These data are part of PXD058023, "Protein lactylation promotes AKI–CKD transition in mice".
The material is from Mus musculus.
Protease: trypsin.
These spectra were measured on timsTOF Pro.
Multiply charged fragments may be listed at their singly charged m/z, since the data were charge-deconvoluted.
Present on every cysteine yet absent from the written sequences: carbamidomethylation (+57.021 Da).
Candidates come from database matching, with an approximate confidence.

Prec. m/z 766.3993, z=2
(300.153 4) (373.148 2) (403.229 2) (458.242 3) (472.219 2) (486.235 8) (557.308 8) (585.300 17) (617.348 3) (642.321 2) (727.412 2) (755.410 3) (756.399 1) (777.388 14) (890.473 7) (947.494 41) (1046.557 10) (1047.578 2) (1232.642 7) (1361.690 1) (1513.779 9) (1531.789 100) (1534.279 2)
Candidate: LGEWVGLCK[hydroxyisobutyryl]IDR
ID confidence: probable
Not ruled out: none
Molecular formula: C68H110N18O20S
Explained intensity: 93%
Cleavages seen: 7 of 11
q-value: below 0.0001
Source protein: Small ribosomal subunit protein eS12 (Rps12, P63323)
Precursor neutral mass: 1530.784 Da
Annotated peaks: 403.229: y(3), 777.388: y(5), 890.473: y(6), 947.494: y(7), 1046.557: y(8), 1232.642: y(9), 1361.690: y(10), 300.153: b(3), 486.235: b(4), 585.300: b(5), 642.321: b(6), 755.410: b(7), 557.308: a(5), 727.412: a(7), 1531.789: precursor, 373.148: GEW internal, 472.219: GEWV internal